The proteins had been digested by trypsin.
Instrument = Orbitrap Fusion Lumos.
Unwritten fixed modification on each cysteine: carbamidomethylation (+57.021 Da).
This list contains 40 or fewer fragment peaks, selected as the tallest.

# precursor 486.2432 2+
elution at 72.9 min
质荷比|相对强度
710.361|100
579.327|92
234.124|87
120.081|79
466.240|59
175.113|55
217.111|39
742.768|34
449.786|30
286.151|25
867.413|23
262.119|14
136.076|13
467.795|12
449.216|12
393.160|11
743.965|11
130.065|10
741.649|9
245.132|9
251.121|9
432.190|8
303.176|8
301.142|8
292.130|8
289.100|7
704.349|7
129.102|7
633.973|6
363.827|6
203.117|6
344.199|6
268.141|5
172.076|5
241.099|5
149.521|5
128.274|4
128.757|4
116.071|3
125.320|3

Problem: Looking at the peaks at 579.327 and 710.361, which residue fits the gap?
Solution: The residue mass of methionine (M) is 131.040, which matches the gap of 131.034.

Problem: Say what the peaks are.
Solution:
710.361,y5
579.327,y4
234.124,a2
120.081,imm F
466.240,y3
286.151,y2-NH3
262.119,b2
136.076,imm Y
449.216,y3-NH3
393.160,b3
245.132,int MI
303.176,y2
292.130,int YQ

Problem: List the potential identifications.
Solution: NFMIYQR
Estimated confidence: high

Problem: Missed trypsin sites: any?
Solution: Zero.

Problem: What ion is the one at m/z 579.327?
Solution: The peak at m/z 579.327 is the ion y4, which here means the last 4 residues (IYQR), charge 1+.

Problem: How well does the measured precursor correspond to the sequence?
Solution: A theoretical m/z of 486.2420 puts the error at +2.4 ppm.

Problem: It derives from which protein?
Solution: Glucose-methanol-choline oxidoreductase N-terminal domain-containing protein (CKM354_000278900, A0A9P3FE37, Cercospora kikuchii), residues 116 to 122; number of other genes with the same peptide: 1.